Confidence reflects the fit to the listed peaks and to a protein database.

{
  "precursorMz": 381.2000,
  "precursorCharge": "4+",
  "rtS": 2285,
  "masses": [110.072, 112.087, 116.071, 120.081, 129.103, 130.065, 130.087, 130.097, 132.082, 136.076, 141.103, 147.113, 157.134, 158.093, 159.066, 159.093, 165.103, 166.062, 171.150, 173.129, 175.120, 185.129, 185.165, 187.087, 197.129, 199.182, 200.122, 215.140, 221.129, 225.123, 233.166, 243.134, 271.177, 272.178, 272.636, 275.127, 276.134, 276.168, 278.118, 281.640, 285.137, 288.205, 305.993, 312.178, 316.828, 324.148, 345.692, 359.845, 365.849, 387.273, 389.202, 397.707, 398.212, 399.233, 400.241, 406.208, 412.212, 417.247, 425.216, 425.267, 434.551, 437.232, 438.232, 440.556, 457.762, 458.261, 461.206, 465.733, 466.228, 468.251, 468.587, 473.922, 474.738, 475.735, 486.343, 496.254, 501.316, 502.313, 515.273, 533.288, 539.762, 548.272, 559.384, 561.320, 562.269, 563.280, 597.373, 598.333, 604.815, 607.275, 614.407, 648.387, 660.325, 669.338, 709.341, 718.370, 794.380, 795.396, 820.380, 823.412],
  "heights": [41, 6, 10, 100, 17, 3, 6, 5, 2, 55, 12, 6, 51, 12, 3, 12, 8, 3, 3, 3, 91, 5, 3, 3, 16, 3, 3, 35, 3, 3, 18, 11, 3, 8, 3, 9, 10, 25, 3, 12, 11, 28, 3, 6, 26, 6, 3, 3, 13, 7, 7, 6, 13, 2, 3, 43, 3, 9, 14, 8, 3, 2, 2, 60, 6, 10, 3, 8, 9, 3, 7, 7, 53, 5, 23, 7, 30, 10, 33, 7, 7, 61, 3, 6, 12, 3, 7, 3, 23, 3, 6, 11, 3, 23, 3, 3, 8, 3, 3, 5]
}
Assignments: y1 +R 175.12 | y2 +T 276.17 | y6++ 406.21 | y7++ +H 474.74 | y7+++ 316.83 | y8++ +F 548.27 | y8+++ 365.85 | y9++ +L 604.82 | y10++ +E 669.34 | b2 +AI 185.13 | y1-NH3 158.09 | y6-NH3 794.38 | y7-H2O++ 465.73 | y7-NH3++ 466.23 | y8-NH3++ 539.76 | y10-H2O++ 660.33 | a2 157.13 | int(IE-CO) 215.14 | int(IE-H2O) 225.12 | int(IE) 243.13 | int(FH) 285.14 | imm(H) 110.07 | imm(R-NH3) 112.09 | imm(F) 120.08 | imm(Y) 136.08
Suggested sequence: AIELFHSYRETR
Confidence in the match: probable, 90%
Theoretical neutral mass: 1520.7736 Da; Error: -1.8 ppm; Share of listed intensity explained: 55%; Measured neutral mass: 1520.771 Da

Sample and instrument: Material from Homo sapiens was analysed. The peptides result from digestion with trypsin. The data were collected using HCD fragmentation.